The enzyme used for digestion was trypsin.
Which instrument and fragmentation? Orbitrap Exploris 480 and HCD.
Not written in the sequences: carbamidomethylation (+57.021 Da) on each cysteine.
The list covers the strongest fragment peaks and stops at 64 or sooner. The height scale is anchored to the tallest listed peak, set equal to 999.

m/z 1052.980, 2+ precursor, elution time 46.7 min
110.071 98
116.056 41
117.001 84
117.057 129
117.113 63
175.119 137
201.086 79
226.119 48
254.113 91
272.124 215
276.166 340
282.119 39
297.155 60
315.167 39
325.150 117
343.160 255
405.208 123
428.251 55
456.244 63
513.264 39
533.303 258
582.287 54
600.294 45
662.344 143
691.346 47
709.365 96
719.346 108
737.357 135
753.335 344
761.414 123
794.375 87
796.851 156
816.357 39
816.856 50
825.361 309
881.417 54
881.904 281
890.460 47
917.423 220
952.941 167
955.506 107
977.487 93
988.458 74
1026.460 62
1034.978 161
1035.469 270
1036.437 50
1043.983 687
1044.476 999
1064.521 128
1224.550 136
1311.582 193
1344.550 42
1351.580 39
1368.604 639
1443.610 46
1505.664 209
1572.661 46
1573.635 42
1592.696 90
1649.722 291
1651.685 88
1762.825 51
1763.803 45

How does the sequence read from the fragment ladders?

At charge 2+, a precursor m/z of 1052.980 gives a neutral mass of 2103.945 Da.

y ions: C-terminus first, starting mass water plus a proton (19.018):
y1 175.119: +156.101 = R
y2 276.166: +101.047 = T
y3 405.208: +129.042 = E
y4 533.303: +128.095 = K
y5 662.344: +129.041 = E
y6 761.414: +99.070 = V
y7 890.460: +129.046 = E
y8 977.487: +87.027 = S
y9 1064.521: +87.034 = S
y10 1224.550: +160.029 = C(+57.02)
y11 1311.582: +87.032 = S
y12 1368.604: +57.022 = G
y13 1505.664: +137.060 = H
y14 1592.696: +87.032 = S
y15 1649.722: +57.026 = G
Between the last y ion and the whole peptide (MH+): 455.23 = an unassigned stretch

b-ion series, N-terminus onward, starting at 1.007 (a proton):
b2 201.086: +200.079 = a mass that would fit A + E
b3 272.124: +71.038 = A
b4 343.160: +71.036 = A
b5 456.244: +113.084 = L/I
b6 513.264: +57.020 = G
b7 600.294: +87.030 = S
b8 737.357: +137.063 = H
b9 794.375: +57.018 = G
b10 881.417: +87.042 = S
b? 1344.550: +463.133 = an unassigned stretch
b? 1443.610: +99.060 = V
b? 1572.661: +129.051 = E

Result: (200.079 Da)AALGSHGSCSSEVEKETR, incomplete where a mass is shown. L stands for leucine or isoleucine, which have the same mass.

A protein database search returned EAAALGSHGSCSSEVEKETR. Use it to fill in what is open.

EA weighs 200.080, for the gap of 200.079.
The whole peptide comes to 2103.949 Da, against 2103.945 measured.

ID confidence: very high
Labelled peaks: 110.07 imm H, 175.12 y1, 201.09 b2, 254.11 b3-H2O, 272.12 b3, 276.17 y2, 282.12 int(GSH), 315.17 a4, 325.15 b4-H2O, 343.16 b4, 405.21 y3, 428.25 a5, 456.24 b5, 513.26 b6, 533.30 y4, 582.29 b7-H2O, 600.29 b7, 662.34 y5, 709.37 a8, 719.35 b8-H2O, 737.36 b8, 753.34 y13 2+, 761.41 y6, 794.38 b9, 796.85 y14 2+, 816.36 y15-H2O 2+, 816.86 y15-NH3 2+, 825.36 y15 2+, 881.42 b10, 881.90 y16 2+, 890.46 y7, 917.42 y17 2+, 952.94 y18 2+, 977.49 y8, 988.46 y19 2+, 1043.98 precursor-H2O 2+, 1044.48 precursor-NH3 2+, 1064.52 y9, 1224.55 y10, 1311.58 y11, 1344.55 b14, 1351.58 y12-NH3, 1368.60 y12, 1443.61 b15, 1505.66 y13, 1572.66 b16, 1592.70 y14, 1649.72 y15